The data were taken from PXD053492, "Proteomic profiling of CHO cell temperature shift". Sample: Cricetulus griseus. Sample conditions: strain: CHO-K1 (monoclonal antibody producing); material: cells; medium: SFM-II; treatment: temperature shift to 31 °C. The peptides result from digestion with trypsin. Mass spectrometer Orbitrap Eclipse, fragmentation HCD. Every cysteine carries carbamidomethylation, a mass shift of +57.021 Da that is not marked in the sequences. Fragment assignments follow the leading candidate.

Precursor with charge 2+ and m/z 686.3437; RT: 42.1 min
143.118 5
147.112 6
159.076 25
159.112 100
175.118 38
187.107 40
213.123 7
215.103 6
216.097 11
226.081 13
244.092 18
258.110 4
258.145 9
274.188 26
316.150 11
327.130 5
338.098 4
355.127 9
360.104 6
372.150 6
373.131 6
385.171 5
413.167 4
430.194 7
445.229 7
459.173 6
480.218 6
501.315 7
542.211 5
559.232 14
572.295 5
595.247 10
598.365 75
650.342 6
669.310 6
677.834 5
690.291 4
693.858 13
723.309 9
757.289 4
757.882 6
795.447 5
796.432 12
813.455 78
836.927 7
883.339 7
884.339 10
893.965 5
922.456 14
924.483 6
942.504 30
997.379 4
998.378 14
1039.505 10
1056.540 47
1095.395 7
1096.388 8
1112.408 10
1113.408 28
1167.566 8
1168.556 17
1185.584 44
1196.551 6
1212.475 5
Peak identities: 175.118 y1; 274.188 y2; 501.315 y4; 598.365 y5; 813.455 y7; 942.504 y8; 1056.540 y9; 1185.584 y10; 187.107 b2; 316.150 b3; 430.194 b4; 559.232 b5; 795.447 y7-18; 796.432 y7-17; 924.483 y8-18; 1039.505 y9-17; 1167.566 y10-18; 1168.556 y10-17; 413.167 b4-17; 542.211 b5-17; 757.289 b7-17; 159.112 a2; 677.834 precursor-17^2+; 216.097 internal QS; 226.081 internal EN-18; 244.092 internal EN; 258.110 internal EQ; 372.150 internal NEQ
Ranked matches:
  SVENEQSPNIVR: confident
Modified residues: none; Molecular formula: C56H94N18O22; Theoretical neutral mass: 1370.6790 Da; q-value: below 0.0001; Measured neutral mass: 1370.673 Da